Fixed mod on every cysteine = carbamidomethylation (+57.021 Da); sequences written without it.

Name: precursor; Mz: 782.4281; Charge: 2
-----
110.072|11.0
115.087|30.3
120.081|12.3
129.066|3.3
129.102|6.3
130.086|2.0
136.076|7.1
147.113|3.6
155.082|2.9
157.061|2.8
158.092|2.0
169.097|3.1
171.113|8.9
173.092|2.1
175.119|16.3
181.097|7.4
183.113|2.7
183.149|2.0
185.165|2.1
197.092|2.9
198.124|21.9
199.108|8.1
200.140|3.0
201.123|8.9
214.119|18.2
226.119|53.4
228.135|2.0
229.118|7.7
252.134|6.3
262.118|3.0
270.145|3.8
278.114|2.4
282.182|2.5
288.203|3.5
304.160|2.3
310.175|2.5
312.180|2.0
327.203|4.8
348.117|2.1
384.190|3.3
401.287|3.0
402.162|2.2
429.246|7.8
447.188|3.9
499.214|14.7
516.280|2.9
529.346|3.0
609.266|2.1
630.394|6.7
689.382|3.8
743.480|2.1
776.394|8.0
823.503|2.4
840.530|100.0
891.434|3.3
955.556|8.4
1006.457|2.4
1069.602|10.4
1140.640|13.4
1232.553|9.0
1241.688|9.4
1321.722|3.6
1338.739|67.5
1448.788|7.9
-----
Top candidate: PQPTANDPITQILR - almost certain, 99%
Molecular formula: C68H114N20O22 | Calculated mass: 1562.8417 Da | Intensity explained: 67% | Backbone bonds with an ion: 12 of 13 | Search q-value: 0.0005 | Neutral mass: 1562.842 Da | Residues the ladder does not order: P1-Q2
Peak labels:
TA-H2O internal	155.082
y1-NH3	158.092
PT-CO internal	171.113
TA internal	173.092
y1	175.119
PT-H2O internal	181.097
a2	198.124
PT internal	199.108
b2	226.119
PTA-H2O internal	252.134
PTA internal	270.145
y2	288.203
PTAN internal	384.190
y3	401.287
TAND internal	402.162
PTAND internal	499.214
y4	529.346
y5	630.394
y6	743.480
y7-NH3	823.503
y7	840.530
y8	955.556
y9	1069.602
y10	1140.640
y11	1241.688
y12-NH3	1321.722
y12	1338.739
y13-H2O	1448.788

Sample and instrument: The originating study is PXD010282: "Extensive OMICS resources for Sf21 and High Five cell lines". Species in the dataset: Spodoptera frugiperda and Trichoplusia ni. Sample conditions: strain: Sf21; material: cells; extract: tryptic peptides, high pH reversed-phase prefractionated; method: MaxQuant Andromeda peak list, HCD FTMS. Digestion: trypsin. Note that fragments of known charge are reported as if singly charged.